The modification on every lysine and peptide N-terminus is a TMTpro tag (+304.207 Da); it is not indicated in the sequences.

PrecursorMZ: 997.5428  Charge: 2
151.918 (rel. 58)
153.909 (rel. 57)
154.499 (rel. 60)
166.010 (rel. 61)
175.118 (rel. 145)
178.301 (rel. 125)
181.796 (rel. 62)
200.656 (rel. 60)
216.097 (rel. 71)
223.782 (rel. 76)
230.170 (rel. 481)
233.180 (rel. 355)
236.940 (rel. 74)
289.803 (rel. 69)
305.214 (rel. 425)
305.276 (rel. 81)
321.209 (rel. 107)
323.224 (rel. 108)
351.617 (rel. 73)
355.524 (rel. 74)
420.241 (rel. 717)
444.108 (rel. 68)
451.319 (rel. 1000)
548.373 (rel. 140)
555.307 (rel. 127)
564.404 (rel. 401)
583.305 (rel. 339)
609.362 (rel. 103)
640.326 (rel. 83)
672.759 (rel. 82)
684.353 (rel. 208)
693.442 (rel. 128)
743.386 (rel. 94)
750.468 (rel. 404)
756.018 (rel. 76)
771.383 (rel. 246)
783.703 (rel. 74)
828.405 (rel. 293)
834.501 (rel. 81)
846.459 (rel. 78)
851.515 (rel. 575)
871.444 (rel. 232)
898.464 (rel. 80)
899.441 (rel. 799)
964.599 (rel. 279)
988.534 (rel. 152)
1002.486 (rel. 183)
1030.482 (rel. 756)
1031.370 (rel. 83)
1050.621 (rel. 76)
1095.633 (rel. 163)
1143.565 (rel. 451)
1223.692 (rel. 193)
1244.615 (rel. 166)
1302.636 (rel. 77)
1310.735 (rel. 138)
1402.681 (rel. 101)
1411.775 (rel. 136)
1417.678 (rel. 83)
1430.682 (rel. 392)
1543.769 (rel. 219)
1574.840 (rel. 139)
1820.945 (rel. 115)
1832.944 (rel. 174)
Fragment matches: y1 at 451.319; b6 at 899.441; b7 at 1030.482; b1 at 420.241; y5 at 851.515; b8 at 1143.565; tag ion at 305.214; y4 at 750.468; y2 at 564.404; b11 at 1430.682; b2 at 583.305; b5 at 828.405; y6 at 964.599; b4 at 771.383; a6 at 871.444; b12 at 1543.769; b3 at 684.353; y9 at 1223.692; a7 at 1002.486; b9 at 1244.615; y7 at 1095.633; prec-H2O^2 at 988.534; y12 at 1574.840; y10 at 1310.735; y11 at 1411.775; y3 at 693.442; a2 at 555.307; a11 at 1402.681; a4 at 743.386; SGA internal at 216.097
Interpretation: DYTSGAMLTGELK, probability 99%
Elemental formula: C75[13C]14H146N16[15N]4O28S
Calculated monoisotopic mass: 1993.0687 Da
Precursor mass error: +1.2 ppm
Matched intensity: 73%
Bond coverage: 12 of 12
Source protein: Tryptophan--tRNA ligase, cytoplasmic (Wars1, P32921)
Position in protein: 423-435
Precursor neutral mass: 1993.071 Da

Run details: Organism(s): Mus musculus. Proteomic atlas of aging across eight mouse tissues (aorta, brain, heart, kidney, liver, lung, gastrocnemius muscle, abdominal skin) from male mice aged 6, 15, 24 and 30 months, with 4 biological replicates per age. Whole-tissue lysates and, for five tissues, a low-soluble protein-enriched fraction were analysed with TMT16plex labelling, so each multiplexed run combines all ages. Sample details: strain: C57BL/6J; genotype: wild type; mixed in run: ages 6, 15, 24 and 30 months. The digesting enzyme was trypsin. MS instrument: Orbitrap Fusion Lumos.